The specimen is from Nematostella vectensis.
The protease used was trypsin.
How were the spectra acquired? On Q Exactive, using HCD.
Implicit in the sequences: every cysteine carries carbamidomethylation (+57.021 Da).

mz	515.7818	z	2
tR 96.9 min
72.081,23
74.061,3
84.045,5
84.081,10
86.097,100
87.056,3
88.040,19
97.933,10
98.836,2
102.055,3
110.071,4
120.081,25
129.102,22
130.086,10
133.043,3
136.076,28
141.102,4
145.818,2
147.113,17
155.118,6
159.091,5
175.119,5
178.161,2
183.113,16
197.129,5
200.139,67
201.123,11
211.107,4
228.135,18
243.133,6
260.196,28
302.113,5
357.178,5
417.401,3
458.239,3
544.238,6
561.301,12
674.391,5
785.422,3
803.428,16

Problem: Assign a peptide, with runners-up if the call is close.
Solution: NLEIWDIK (confidence 98%)

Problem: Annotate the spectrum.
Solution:
  86.097 immonium L/I
  200.139 a2
  260.196 y2
  129.102 y1-H2O
  88.040 immonium D
  228.135 b2
  147.113 y1
  803.428 y6
  561.301 y4
  84.081 immonium K-NH3
  130.086 y1-NH3
  544.238 int. EIWD
  243.133 int. LE
  357.178 b3
  159.091 immonium W
  674.391 y5
  84.045 immonium E-H2O
  302.113 int. WD
  211.107 b2-NH3
  87.056 a1
  785.422 y6-H2O
  102.055 immonium E

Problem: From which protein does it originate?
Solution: Eukaryotic translation initiation factor 2A (NEMVEDRAFT_v1g243561, A7S8G4), residues 108 to 115.

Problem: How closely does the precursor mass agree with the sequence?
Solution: Calc. m/z 515.7820, error -0.4 ppm.

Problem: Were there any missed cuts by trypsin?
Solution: It has none.

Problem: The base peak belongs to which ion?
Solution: The m/z 86.097 peak is immonium L/I, meaning the immonium ion of leucine or isoleucine.